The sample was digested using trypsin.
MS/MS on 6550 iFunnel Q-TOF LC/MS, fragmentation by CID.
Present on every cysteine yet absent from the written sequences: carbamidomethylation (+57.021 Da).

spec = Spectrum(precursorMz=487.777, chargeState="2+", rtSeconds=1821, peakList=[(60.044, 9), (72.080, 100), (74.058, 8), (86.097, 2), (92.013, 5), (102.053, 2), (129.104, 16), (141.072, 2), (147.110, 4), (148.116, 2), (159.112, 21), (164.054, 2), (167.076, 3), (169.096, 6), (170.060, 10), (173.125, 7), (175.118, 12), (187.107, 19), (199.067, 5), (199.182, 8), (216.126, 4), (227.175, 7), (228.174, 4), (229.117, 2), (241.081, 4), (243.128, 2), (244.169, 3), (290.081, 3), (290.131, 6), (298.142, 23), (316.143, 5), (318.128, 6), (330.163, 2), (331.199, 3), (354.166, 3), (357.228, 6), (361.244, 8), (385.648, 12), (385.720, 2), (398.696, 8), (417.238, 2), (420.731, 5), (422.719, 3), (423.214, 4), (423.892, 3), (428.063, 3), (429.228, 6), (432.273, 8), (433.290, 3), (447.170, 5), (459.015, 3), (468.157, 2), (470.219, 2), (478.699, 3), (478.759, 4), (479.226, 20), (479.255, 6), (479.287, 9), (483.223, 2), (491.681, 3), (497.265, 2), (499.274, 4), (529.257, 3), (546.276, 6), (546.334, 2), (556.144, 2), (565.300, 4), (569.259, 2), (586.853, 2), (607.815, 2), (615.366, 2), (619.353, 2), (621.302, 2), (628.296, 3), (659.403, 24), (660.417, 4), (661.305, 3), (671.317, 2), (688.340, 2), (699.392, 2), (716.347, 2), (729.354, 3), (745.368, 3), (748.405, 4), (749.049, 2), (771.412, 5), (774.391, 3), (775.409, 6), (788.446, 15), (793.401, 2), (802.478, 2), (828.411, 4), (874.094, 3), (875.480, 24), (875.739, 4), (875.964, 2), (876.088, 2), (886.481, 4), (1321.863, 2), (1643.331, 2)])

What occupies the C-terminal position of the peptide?
Lysine, i.e. K.

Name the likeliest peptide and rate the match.
VSELNATLK (0.99)

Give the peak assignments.
mz,ion
147.110,y1
361.244,y3
432.273,y4
546.334,y5
659.403,y6
788.446,y7
875.480,y8
187.107,b2
316.143,b3
429.228,b4
771.412,y7-NH3
385.720,y7-H2O²⁺
169.096,b2-H2O
298.142,b3-H2O
159.112,a2
479.255,precursor-NH3²⁺
330.163,internal-SEL
60.044,imm S
72.080,imm V
86.097,imm L/I

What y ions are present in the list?
y1, y3, y4, y5, y6, y7 and y8.

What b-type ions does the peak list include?
b2, b3 and b4.

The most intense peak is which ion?
It is imm V at m/z 72.080: the immonium ion of valine.

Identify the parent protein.
Uncharacterized protein (L484_009331, W9R374, Morus notabilis), residues 543 to 551.